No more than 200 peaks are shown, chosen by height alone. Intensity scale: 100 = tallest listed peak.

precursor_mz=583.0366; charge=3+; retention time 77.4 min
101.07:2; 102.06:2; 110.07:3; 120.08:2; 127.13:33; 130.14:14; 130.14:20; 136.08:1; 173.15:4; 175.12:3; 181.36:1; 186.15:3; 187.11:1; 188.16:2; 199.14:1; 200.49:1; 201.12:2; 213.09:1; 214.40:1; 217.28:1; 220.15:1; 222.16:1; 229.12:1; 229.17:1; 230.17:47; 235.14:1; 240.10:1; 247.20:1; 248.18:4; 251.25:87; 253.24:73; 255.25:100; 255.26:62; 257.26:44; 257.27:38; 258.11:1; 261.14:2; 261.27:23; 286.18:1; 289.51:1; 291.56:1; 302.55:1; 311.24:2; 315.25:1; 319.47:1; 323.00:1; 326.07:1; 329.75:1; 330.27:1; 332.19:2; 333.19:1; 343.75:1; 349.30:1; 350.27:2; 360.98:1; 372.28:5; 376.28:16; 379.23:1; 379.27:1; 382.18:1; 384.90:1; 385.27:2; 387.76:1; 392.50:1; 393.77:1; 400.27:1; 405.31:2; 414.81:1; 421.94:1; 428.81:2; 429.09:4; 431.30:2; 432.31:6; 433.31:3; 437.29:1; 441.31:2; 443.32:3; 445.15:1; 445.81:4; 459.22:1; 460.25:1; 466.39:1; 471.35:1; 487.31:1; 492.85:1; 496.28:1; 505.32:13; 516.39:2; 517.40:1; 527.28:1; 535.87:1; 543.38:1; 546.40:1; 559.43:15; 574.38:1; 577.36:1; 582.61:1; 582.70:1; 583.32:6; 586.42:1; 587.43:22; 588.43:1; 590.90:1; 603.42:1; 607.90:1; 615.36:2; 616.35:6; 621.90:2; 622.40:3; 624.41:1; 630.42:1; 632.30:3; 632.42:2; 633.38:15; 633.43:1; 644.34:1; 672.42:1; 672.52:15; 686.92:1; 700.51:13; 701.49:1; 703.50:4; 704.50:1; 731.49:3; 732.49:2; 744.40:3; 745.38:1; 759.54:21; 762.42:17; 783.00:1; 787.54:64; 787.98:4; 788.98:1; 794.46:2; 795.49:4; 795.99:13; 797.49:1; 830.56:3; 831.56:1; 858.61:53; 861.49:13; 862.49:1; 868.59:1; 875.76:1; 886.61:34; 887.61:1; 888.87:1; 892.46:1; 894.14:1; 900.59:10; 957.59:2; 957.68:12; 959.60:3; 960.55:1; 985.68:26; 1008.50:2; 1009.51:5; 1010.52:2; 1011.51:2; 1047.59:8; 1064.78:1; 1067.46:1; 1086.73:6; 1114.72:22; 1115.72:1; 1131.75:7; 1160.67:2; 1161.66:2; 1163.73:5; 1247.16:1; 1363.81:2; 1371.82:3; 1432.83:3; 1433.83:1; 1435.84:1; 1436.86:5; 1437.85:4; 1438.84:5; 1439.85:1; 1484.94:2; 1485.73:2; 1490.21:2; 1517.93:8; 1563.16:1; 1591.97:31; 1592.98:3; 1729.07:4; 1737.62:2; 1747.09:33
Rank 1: [+229.1629]-K[+229.1629]ISVVEQEK[+229.1629]
Confidence: 0.99
Next best: none
Modifications: a TMT 6/10/11-plex tag on the N-terminus, a TMT 6/10/11-plex tag on K1 and a TMT 6/10/11-plex tag on K9
Molecular formula: C70[13C]12H142N15[15N]3O22
Monoisotopic mass: 1746.0860 Da
Precursor mass error: +1.1 ppm
Taxon: Cyprinodon variegatus
Neutral mass: 1746.088 Da
Residues the ladder does not order: none
Fragment assignments:
y1+	376.28
y2+	505.32
y3+	633.38
y4+	762.42
y5+	861.49
y6+	960.55
y7+	1047.59
y8+	1160.67
b1+	587.43
b2+	700.51
b3+	787.54
b4+	886.61
b5+	985.68
b6+	1114.72
b7++	621.90
b8+	1371.82
y2-H2O+	487.31
y3-H2O+	615.36
y3-NH3+	616.35
y4-H2O+	744.40
b3-H2O++	385.27
a1+	559.43
a2+	672.52
a4+	858.61
a5+	957.68
a6+	1086.73
p-NH3+++	577.36
p+	1747.09
internal SVV	286.18
immonium Q	101.07
immonium E	102.06
whole tag	230.17
tag reporter	127.13
tag reporter	130.14
tag reporter	130.14
b1+ M+1	588.43
y5+ M+1	862.49
b4+ M+1	887.61
b6+ M+1	1115.72

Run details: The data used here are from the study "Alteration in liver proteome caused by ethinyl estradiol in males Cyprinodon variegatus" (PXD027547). Species of origin: Cyprinodon variegatus. Enzyme: trypsin. Instrument = LTQ Orbitrap Elite.